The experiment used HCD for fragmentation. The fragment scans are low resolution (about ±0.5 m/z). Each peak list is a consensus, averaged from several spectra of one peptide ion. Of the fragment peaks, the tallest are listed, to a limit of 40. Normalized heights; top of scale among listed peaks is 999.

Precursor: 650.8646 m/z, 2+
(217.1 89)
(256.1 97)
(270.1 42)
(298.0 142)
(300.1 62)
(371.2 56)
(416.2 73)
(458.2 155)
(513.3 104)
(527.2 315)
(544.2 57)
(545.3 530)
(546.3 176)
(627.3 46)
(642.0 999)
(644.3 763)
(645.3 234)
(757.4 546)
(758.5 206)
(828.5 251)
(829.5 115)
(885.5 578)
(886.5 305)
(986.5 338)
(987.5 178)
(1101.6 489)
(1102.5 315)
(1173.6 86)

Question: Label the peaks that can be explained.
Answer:
- y4, 458.2
- y5, 545.3
- y6, 644.3
- y7, 757.4
- y8, 828.5
- y9, 885.5
- y10, 986.5
- y11, 1101.6
- b4, 416.2
- b6, 544.2
- y6-NH3, 627.3
- b3-NH3, 298.0
- b6-NH3, 527.2
- prec-H2O²⁺, 642.0
- y5 M+1, 546.3
- y6 M+1, 645.3
- y7 M+1, 758.5
- y8 M+1, 829.5
- y9 M+1, 886.5
- y10 M+1, 987.5
- y11 M+1, 1102.5

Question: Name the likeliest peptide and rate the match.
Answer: QADTGAIVSLLGR
Confidence: 99%

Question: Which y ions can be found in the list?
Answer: y4, y5, y6, y7, y8, y9, y10 and y11.

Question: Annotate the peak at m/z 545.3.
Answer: That peak, m/z 545.3, is y5: the last 5 residues (SLLGR), charge 1+.

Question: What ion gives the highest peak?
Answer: The signal at m/z 642.0 is annotated prec-H2O²⁺: the whole peptide after loss of water.